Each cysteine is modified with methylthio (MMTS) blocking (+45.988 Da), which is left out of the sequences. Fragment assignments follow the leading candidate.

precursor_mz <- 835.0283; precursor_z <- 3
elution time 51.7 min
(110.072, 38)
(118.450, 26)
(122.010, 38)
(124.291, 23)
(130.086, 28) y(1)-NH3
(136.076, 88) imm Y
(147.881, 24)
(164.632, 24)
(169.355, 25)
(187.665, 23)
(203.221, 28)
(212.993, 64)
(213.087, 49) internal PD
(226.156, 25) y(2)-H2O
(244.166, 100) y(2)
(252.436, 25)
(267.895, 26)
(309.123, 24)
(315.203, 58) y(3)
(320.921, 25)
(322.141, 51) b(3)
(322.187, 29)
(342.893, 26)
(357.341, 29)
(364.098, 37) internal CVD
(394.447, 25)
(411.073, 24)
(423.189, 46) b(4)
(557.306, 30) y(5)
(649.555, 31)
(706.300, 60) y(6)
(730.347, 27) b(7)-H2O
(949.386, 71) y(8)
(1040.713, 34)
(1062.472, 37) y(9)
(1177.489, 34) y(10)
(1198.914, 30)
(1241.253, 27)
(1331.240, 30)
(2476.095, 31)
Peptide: TGYTPDITGTACVDLNECNQAPK
Assignment confidence: 90%
Mods: only the fixed ones
Formula: C102H163N27O38S4
Theoretical neutral mass: 2502.0535 Da
Precursor mass error: +3.8 ppm
Share of listed intensity explained: 50%
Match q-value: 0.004
Protein match: Fibrillin-1 (Fbn1, Q61554)
Location: 2433-2455
Protein's organism: Mus musculus
Neutral mass: 2502.063 Da
Stretches of unproven order: T1-Y3, P5-V13, N16-E17, N19-Q20, P22-K23

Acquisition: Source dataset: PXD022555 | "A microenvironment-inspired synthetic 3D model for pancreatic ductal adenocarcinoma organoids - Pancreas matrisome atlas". Sample: Mus musculus. Conditions of this sample: strain: C57BL/6; material: pancreas; health: normal; extract: extracellular matrix proteins. The enzyme used for digestion was trypsin. Instrument | Q Exactive HF-X.